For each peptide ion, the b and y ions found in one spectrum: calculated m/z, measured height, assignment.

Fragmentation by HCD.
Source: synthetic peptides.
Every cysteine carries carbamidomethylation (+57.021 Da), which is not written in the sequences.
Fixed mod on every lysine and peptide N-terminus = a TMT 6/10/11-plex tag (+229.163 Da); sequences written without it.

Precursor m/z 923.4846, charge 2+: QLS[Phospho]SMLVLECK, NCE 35
Masse 358.23 Int. 1.00 b1
Masse 376.28 Int. 0.47 y1
Masse 471.31 Int. 0.37 b2
Masse 536.31 Int. 0.64 y2
Masse 665.35 Int. 0.33 y3
Masse 778.43 Int. 0.55 y4
Masse 877.50 Int. 0.35 y5
Masse 969.47 Int. 0.07 b6
Masse 990.59 Int. 0.16 y6
Masse 1121.63 Int. 0.08 y7
Masse 1208.66 Int. 0.19 y8

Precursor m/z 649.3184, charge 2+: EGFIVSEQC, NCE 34
Masse 179.05 Int. 0.62 y1
Masse 307.11 Int. 0.17 y2
Masse 359.21 Int. 0.08 b1
Masse 416.23 Int. 0.07 b2
Masse 563.30 Int. 0.59 b3
Masse 676.39 Int. 1.00 b4
Masse 775.46 Int. 0.58 b5
Masse 862.49 Int. 0.25 b6
Masse 991.53 Int. 0.23 b7
Masse 1119.59 Int. 0.15 b8

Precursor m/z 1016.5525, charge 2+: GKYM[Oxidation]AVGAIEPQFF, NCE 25
Masse 313.15 Int. 0.04 y2
Masse 441.21 Int. 0.03 y3
Masse 538.27 Int. 0.92 y4
Masse 591.34 Int. 0.02 b7(2+)
Masse 626.86 Int. 0.11 b8(2+)
Masse 644.45 Int. 0.02 b2
Masse 667.31 Int. 0.10 y5
Masse 683.40 Int. 0.23 b9(2+)
Masse 747.92 Int. 1.00 b10(2+)
Masse 780.39 Int. 0.01 y6
Masse 796.45 Int. 0.10 b11(2+)
Masse 807.51 Int. 0.02 b3
Masse 860.48 Int. 0.51 b12(2+)
Masse 908.45 Int. 0.04 y8
Masse 934.01 Int. 0.50 b13(2+)
Masse 954.55 Int. 0.02 b4
Masse 1025.59 Int. 0.04 b5
Masse 1124.65 Int. 0.12 b6
Masse 1181.68 Int. 0.02 b7
Masse 1252.71 Int. 0.05 b8
Masse 1365.80 Int. 0.14 b9
Masse 1494.84 Int. 0.36 b10

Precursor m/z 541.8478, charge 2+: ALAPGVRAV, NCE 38
Masse 118.09 Int. 0.06 y1
Masse 189.12 Int. 0.16 y2
Masse 299.69 Int. 0.02 y6(2+)
Masse 301.21 Int. 0.57 b1
Masse 345.22 Int. 0.06 y3
Masse 414.29 Int. 0.49 b2
Masse 444.29 Int. 0.02 y4
Masse 447.79 Int. 0.72 b7(2+)
Masse 483.31 Int. 0.11 b8(2+)
Masse 485.33 Int. 1.00 b3
Masse 501.31 Int. 0.02 y5
Masse 598.37 Int. 0.35 y6
Masse 639.40 Int. 0.37 b5
Masse 669.40 Int. 0.19 y7
Masse 738.47 Int. 0.14 b6
Masse 782.49 Int. 0.21 y8

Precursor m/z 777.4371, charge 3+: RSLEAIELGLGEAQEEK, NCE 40
Masse 237.16 Int. 0.02 b2(2+)
Masse 293.70 Int. 0.02 b3(2+)
Masse 358.22 Int. 0.25 b4(2+)
Masse 376.28 Int. 0.57 y1
Masse 386.27 Int. 0.05 b1
Masse 393.74 Int. 0.32 b5(2+)
Masse 450.28 Int. 0.28 b6(2+)
Masse 473.30 Int. 0.02 b2
Masse 505.32 Int. 0.45 y2
Masse 514.80 Int. 1.00 b7(2+)
Masse 571.34 Int. 0.23 b8(2+)
Masse 599.85 Int. 0.58 b9(2+)
Masse 634.36 Int. 0.42 y3
Masse 656.40 Int. 0.06 b10(2+)
Masse 684.91 Int. 0.13 b11(2+)
Masse 715.43 Int. 0.19 b4
Masse 749.43 Int. 0.07 b12(2+)
Masse 762.42 Int. 0.17 y4
Masse 784.95 Int. 0.02 b13(2+)
Masse 786.47 Int. 0.20 b5
Masse 833.46 Int. 0.21 y5
Masse 899.55 Int. 0.09 b6
Masse 962.50 Int. 0.05 y6
Masse 1019.52 Int. 0.14 y7
Masse 1028.59 Int. 0.26 b7
Masse 1132.60 Int. 0.02 y8
Masse 1141.68 Int. 0.04 b8
Masse 1189.63 Int. 0.04 y9
Masse 1198.70 Int. 0.16 b9
Masse 1311.78 Int. 0.01 b10
Masse 1368.80 Int. 0.01 b11
Masse 1497.85 Int. 0.01 b12